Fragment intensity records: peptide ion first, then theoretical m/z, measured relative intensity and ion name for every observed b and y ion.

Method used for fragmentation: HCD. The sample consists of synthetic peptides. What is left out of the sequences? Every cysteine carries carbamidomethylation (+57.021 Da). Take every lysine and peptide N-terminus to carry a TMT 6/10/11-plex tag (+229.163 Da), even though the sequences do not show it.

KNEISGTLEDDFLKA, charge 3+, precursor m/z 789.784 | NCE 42
294.2177 6 b1²⁺
351.2392 12 b2²⁺
415.7604 100 b3²⁺
447.3128 51 y2
472.3025 32 b4²⁺
515.8185 26 b5²⁺
544.3292 34 b6²⁺
560.3969 25 y3
587.4281 13 b1
594.8531 30 b7²⁺
651.3951 8 b8²⁺
701.4710 7 b2
707.4653 23 y4
715.9164 5 b9²⁺
773.4299 7 b10²⁺
822.4922 13 y5
830.5136 20 b3
830.9434 16 b11²⁺
937.5192 9 y6
943.5977 7 b4
1030.6298 4 b5
1066.5618 5 y7
1087.6511 3 b6
1188.6989 2 b7
1424.7471 2 y11
1660.8794 2 b11

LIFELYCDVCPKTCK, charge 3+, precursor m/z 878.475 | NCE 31
343.2543 38 b1
376.2757 30 y1
456.3383 34 b2
536.3064 8 y2
546.3360 55 y5²⁺
603.4067 15 b3
626.3513 35 y6²⁺
637.3541 11 y3
675.8856 100 y7²⁺
732.4493 32 b4
733.3990 7 y8²⁺
813.4143 20 y9²⁺
845.5334 35 b5
894.9460 25 y10²⁺
951.4880 29 y11²⁺
994.6119 3 y4
999.0356 10 b12²⁺
1008.5967 21 b6
1016.0093 20 y12²⁺
1089.5436 50 y13²⁺
1091.6647 35 y5
1129.5748 3 b14²⁺
1146.0856 45 y14²⁺
1168.6274 5 b7
1251.6953 18 y6
1283.6543 48 b8
1350.7638 3 y7
1382.7228 13 b9
1465.7908 3 y8
1542.7534 8 b10
1625.8214 3 y9

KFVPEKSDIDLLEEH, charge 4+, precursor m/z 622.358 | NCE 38
156.0768 89 y1
285.1194 12 y2
294.2177 9 b1²⁺
367.7519 24 b2²⁺
414.1619 5 y3
417.2861 35 b3²⁺
472.9776 2 b6³⁺
501.9883 2 b7³⁺
527.2460 2 y4
530.3338 2 b5²⁺
540.3306 32 b8³⁺
578.0253 4 b9³⁺
587.4281 3 b1
616.3676 100 b10³⁺
640.3301 2 y5
654.0623 27 b11³⁺
691.7570 6 b12³⁺
734.4965 3 b2
734.7711 4 b13³⁺
777.7853 4 b14³⁺
809.9922 6 b8²⁺
827.4303 1 y12²⁺
833.5649 5 b3
866.5342 2 b9²⁺
924.0477 22 b10²⁺
980.5897 8 b11²⁺
1037.1318 2 b12²⁺